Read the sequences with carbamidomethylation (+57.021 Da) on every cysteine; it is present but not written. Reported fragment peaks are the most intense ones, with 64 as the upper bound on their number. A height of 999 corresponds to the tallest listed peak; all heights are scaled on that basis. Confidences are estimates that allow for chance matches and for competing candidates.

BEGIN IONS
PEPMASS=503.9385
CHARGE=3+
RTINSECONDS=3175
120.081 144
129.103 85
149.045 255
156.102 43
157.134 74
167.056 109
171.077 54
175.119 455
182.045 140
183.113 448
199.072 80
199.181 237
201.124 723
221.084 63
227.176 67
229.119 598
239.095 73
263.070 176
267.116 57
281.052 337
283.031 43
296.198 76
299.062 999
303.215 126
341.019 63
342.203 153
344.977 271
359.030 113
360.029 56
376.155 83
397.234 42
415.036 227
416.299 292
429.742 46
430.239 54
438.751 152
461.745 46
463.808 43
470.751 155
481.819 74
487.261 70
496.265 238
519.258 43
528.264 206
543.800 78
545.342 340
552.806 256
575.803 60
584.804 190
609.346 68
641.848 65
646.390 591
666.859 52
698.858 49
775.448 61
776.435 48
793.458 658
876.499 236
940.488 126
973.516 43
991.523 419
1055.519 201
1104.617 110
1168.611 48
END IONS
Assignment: LDILDM[Oxidation]FTEIKVG
How sure: fairly confident, 90%
Modifications: oxidation on M6
Elemental formula: C68H112N14O22S
Monoisotopic mass: 1508.7796 Da
Labelled peaks:
imm. F: 120.081
a2: 201.124
b2: 229.119
b3: 342.203
LDM[Oxidation] internal: 376.155
y7++: 397.234
y4: 416.299
y8-CH4SO++: 438.751
y8-H2O++: 461.745
y8++: 470.751
y9-CH4SO++: 496.265
y9-H2O++: 519.258
y9++: 528.264
y5: 545.342
y10-CH4SO++: 552.806
y10-H2O++: 575.803
y10++: 584.804
y6: 646.390
y12-CH4SO++: 666.859
y12++: 698.858
y7-H2O: 775.448
y7-NH3: 776.435
y7: 793.458
y8: 940.488
y9-CH4SO: 991.523
y9: 1055.519
y10: 1168.611

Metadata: The sample was prepared from Homo sapiens. The method of fragmentation was HCD.